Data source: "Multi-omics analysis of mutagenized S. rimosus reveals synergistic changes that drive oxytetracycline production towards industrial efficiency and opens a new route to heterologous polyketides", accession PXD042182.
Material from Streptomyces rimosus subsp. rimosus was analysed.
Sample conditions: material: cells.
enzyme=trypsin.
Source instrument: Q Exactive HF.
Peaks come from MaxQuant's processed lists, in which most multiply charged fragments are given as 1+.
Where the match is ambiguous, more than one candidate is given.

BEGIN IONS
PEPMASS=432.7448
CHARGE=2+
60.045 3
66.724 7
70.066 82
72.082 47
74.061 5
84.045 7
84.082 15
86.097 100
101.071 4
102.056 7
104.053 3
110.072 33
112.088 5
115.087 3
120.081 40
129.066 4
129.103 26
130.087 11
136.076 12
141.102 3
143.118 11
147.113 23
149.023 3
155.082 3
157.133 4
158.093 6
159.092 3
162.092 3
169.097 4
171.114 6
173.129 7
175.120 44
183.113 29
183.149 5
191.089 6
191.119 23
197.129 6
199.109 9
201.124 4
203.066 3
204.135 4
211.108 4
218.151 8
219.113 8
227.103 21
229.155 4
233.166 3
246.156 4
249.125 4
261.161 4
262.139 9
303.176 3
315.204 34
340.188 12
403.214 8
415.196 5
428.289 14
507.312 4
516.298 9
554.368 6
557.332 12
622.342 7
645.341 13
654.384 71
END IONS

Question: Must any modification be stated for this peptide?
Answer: Yes (cyclisation to pyroglutamate on the N-terminus).

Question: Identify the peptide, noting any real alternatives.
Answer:
  [Gln->pyro-Glu]-QVPELPAK [99%]

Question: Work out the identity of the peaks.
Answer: 147.113 is y1, 218.151 is y2, 315.204 is y3, 428.289 is y4, 557.332 is y5, 654.384 is y6, 211.108 is b2, 129.103 is y1-H2O, 130.087 is y1-NH3, 201.124 is y2-NH3, 84.045 is a1, 183.113 is a2, 141.102 is PA-CO internal, 169.097 is PA internal, 197.129 is VP internal, 199.109 is PE-CO internal, 227.103 is PE internal, 340.188 is PEL internal, 70.066 is imm(P), 72.082 is imm(V), 84.082 is imm(K-NH3), 86.097 is imm(L/I), 101.071 is imm(Q), 102.056 is imm(E)

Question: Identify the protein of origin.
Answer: Thermophilic serine proteinase (SRIMR7_31970, A0ABY3Z8Z8), residues 412 to 419.

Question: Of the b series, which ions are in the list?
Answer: b2.

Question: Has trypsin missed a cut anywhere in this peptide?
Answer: Missed cleavages: none.

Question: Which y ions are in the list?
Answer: y1, y2, y3, y4, y5 and y6.